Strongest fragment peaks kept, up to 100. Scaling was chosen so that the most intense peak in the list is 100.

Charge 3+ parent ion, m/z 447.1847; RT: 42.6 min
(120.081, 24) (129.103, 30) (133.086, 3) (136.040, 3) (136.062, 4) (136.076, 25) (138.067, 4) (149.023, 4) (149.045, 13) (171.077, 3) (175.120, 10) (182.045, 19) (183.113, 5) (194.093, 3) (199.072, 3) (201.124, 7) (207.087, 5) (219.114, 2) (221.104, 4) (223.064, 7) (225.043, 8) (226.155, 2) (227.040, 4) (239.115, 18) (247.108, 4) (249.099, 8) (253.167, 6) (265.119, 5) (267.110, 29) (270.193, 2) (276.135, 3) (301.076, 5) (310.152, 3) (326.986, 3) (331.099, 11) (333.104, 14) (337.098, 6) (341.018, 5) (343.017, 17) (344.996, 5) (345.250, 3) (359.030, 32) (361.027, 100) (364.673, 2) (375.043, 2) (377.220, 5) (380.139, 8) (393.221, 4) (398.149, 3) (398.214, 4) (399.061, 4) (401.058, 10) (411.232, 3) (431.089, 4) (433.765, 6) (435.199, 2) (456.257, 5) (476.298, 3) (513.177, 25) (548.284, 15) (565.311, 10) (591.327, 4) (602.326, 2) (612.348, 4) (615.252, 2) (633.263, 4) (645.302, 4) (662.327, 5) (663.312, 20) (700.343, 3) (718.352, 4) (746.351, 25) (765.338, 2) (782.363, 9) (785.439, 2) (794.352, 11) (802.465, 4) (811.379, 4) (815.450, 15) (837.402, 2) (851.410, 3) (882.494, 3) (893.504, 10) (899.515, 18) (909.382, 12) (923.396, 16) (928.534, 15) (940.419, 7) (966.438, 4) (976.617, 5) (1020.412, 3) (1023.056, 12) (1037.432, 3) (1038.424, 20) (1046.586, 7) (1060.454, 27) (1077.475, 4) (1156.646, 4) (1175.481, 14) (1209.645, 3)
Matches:
1. HEMDIRYDNM[Oxidation]	0.99
Chemical formula: C54H82N16O20S2
Calculated monoisotopic mass: 1338.5333 Da
Error: -0.7 ppm
Explained intensity: 17%
Bond coverage: 5 of 9
Protein match: Filamin-A (FLNA, P21333)
Organism: Homo sapiens
Precursor neutral mass: 1338.532 Da
Residues whose order the peaks leave open: H1-E2, I5-R6, Y7-D8, N9-M10
Annotated peaks: 267.11 b(2) | 1060.45 b(8) | 136.08 immonium Y | 513.18 b(4) | 239.12 a(2) | 782.36 b(6) | 380.14 b(3)-H2O | 249.10 b(2)-H2O | 398.15 b(3) | 765.34 b(6)-NH3

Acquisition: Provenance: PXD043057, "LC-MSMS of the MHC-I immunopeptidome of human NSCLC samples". Organism: Homo sapiens. Conditions of this sample: material: lung tumor tissue; clinical group: non-small cell lung carcinoma; extract: MHC class I immunoprecipitation (W6/32), eluted peptides. A protease was not used on the sample before the peptides were measured. Instrument | orbitrap.